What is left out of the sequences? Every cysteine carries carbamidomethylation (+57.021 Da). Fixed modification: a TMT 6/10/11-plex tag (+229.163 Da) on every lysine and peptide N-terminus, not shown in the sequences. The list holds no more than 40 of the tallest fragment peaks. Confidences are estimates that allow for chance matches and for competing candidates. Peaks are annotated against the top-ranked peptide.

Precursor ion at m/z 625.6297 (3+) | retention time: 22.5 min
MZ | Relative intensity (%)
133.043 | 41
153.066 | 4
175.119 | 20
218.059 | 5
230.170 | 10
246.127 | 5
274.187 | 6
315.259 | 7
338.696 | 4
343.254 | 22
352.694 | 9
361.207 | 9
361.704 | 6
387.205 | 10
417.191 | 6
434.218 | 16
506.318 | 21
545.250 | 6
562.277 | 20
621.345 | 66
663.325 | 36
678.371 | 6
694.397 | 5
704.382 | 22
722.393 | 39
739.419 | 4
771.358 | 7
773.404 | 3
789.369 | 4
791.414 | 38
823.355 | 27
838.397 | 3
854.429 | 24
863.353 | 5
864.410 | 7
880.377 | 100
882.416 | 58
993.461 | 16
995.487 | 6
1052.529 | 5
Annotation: y1 +R 175.12, y2 +V 274.19, y3 +C 434.22, y4 +Q 562.28, y5 +T 663.33, y6 +C 823.36, y7 +G 880.38, y8 +I 993.46, b1 +I 343.25, b2 +Y 506.32, b3 +D 621.35, b4 +T 722.39, b5 +C 882.42, b7 +IG 1052.53, y3-NH3 417.19, y4-NH3 545.25, y7-NH3 863.35, b4-H2O 704.38, b5-H2O 864.41, a1 315.26, a4 694.40, a5 854.43, int GC 218.06, immonium C(cam) 133.04, cleaved tag 230.17
Hits:
  IYDTCIGCTQCVR (0.99)
Mods: only the fixed ones | Elemental formula: C74[13C]4H128N21[15N]O25S3 | Calculated mass: 1873.8688 Da | Matched intensity: 83% | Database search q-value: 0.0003 | Observed mass: 1873.867 Da | Order not fixed by the main ion series: none

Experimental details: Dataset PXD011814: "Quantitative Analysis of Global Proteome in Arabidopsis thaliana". Sample from Arabidopsis thaliana. Sample details: material: seedling. Enzyme: trypsin. These are HCD spectra acquired on Q Exactive.